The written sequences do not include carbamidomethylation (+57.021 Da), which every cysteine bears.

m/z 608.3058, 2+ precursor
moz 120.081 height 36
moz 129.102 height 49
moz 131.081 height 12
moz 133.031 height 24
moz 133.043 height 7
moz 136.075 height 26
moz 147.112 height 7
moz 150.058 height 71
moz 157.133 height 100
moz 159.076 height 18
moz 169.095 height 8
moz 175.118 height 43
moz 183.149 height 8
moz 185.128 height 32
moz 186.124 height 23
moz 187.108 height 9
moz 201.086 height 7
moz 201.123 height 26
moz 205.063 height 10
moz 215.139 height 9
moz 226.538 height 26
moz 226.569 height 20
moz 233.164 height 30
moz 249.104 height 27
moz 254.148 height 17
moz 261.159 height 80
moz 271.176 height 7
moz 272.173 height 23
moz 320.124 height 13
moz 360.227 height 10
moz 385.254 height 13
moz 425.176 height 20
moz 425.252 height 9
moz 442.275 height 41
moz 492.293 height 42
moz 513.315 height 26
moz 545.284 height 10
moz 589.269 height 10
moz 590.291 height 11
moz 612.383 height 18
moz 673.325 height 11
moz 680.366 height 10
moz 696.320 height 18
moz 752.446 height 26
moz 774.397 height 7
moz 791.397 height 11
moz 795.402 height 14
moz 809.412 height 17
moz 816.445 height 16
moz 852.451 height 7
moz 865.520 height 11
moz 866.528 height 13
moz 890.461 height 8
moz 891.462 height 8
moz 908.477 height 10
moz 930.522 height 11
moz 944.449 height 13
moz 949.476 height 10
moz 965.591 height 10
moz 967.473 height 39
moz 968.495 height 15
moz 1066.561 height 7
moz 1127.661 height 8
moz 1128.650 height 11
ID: GTLGTIHATDVM (confidence 0.50); GTIGTIHATDVM (confidence 0.50)
Ion assignments for the leading candidate:
131.081 a2
150.058 y1
159.076 b2
254.148 b3-H2O
680.366 b7
852.451 b9
944.449 y9
949.476 b10-H2O
967.473 b10
1066.561 b11

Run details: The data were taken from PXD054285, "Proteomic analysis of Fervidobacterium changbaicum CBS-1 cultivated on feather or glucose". Material from Fervidobacterium changbaicum was analysed. Conditions of this sample: strain: CBS-1; genome: CP026721. Proteins were proteolysed with trypsin. Which instrument? Orbitrap Exploris 480.